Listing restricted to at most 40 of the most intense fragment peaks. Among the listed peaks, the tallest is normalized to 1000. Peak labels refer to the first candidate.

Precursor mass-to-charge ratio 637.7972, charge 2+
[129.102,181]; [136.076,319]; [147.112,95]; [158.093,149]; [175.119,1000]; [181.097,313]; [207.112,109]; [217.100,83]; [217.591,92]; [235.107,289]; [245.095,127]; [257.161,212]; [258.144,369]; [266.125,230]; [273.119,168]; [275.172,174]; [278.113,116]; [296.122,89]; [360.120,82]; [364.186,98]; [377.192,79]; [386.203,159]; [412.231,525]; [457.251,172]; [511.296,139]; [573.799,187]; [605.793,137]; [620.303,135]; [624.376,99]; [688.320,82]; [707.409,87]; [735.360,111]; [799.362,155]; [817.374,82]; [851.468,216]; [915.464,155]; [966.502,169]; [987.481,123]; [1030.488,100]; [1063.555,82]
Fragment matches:
147.11,y1+
275.17,y2+
412.23,y3+
511.30,y4+
624.38,y5+
386.20,y6++
915.46,y8+
1030.49,y9+
245.10,b2+
360.12,b3+
129.10,y1-H2O+
257.16,y2-H2O+
258.14,y2-NH3+
851.47,y8-CH4SO+
181.10,b2-CH4SO+
296.12,b3-CH4SO+
799.36,b8-CH4SO+
217.10,a2+
605.79,prec-CH4SO++
Candidate: M[+15.9949]PDGSM[+15.9949]LVHQK - confident
Mods: oxidation on M1 and oxidation on M6; Theoretical neutral mass: 1273.5795 Da; Precursor error: +0.3 ppm; Explained intensity: 47%; Bond coverage: 8 of 10; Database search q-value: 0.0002; Measured neutral mass: 1273.580 Da

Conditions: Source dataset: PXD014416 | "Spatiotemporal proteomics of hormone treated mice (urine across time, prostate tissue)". Organism of origin: Mus musculus. Experimental condition: material: prostate; treatment: untreated; time: 8 weeks. Digestion protease: trypsin. Data were collected with HCD fragmentation on Q Exactive.